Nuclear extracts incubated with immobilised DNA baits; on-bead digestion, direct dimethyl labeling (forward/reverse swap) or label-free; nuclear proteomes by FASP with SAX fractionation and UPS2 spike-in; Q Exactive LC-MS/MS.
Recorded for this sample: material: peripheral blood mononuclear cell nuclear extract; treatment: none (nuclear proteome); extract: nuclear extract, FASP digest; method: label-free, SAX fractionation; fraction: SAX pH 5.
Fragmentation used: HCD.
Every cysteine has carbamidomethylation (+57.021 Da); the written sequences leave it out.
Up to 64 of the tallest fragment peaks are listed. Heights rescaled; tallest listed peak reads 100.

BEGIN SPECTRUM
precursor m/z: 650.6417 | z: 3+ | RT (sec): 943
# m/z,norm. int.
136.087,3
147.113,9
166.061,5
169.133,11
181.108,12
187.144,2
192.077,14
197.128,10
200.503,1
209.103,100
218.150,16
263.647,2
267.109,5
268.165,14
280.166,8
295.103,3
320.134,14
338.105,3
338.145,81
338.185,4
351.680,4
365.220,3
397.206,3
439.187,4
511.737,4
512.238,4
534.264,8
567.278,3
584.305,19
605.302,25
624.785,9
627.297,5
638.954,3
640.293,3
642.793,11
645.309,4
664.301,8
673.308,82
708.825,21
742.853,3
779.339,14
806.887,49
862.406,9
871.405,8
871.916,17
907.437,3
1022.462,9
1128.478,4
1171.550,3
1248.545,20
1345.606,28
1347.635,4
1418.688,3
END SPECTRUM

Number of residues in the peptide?
18 residues.

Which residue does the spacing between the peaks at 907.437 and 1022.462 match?
The step is 115.025; aspartate (D) has residue mass 115.027 and matches it.

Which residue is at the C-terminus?
Lysine, symbol K.

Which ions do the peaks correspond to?
y1 at 147.113; internal PV-CO at 169.133; a2 at 181.108; internal PV at 197.128; b2 at 209.103; y2 at 218.150; internal HE at 267.109; internal PVA at 268.165; b3-H2O at 320.134; b3 at 338.145; b7²⁺ at 351.680; internal PVAP at 365.220; internal EPVA at 397.206; y9²⁺ at 511.737; y9²⁺+i at 512.238; b5 at 534.264; internal PPEDK at 567.278; b6 at 605.302; y11²⁺ at 624.785; y12-H2O²⁺ at 664.301; y12²⁺ at 673.308; y13²⁺ at 708.825; y7 at 779.339; y15²⁺ at 806.887; y16-H2O²⁺ at 862.406; y16²⁺ at 871.405; y8 at 907.437; y9 at 1022.462; y11 at 1248.545; y12 at 1345.606

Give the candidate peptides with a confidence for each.
AHEPVAPPEDKESESEAK (0.99)